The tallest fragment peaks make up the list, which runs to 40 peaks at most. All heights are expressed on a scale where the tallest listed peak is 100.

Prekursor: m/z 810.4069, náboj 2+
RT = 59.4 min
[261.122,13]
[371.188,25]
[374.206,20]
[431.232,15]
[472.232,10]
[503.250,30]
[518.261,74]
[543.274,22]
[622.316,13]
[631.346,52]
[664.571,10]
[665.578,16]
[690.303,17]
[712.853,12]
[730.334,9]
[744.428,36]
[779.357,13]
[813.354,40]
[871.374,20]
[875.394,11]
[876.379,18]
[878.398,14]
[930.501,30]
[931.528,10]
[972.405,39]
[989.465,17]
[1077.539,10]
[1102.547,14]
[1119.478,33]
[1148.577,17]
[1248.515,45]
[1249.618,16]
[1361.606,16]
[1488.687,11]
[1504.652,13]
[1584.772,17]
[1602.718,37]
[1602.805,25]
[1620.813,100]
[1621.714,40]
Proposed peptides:
1. LQETAM[+15.9949]WLLSQQR, probability 99%
Calculated monoisotopic mass: 1618.8137 Da; Precursor mass error: -8.9 ppm; Share of listed intensity explained: 38%; Bonds covered: 8 of 12; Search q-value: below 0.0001; Protein match: Complement component 4A (C4A, A0AAA9S3H4); Protein's organism: Bos taurus
Annotated peaks: 371.188 b_3 | 431.232 y_3 | 472.232 b_4 | 518.261 y_4 | 543.274 b_5 | 631.346 y_5 | 690.303 b_6 | 744.428 y_6 | 876.379 b_7 | 930.501 y_7 | 989.465 b_8 | 1077.539 y_8 | 1102.547 b_9 | 1148.577 y_9 | 1249.618 y_10
Probable co-eluting peptide: M[+15.9949]LLEFTDTSYEEK [z=2] - 261.122 b_2 | 374.206 b_3 | 503.250 b_4 | 972.405 y_8 | 1248.515 y_10

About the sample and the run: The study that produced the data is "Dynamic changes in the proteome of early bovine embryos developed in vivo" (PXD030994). Sample source (organism): Bos taurus. The sample: strain: Holstein (donor dams); material: pooled embryos; setting: developed in vivo; time: 8-12 cell stage. Proteolytic enzyme: trypsin. The spectra were recorded on timsTOF Pro.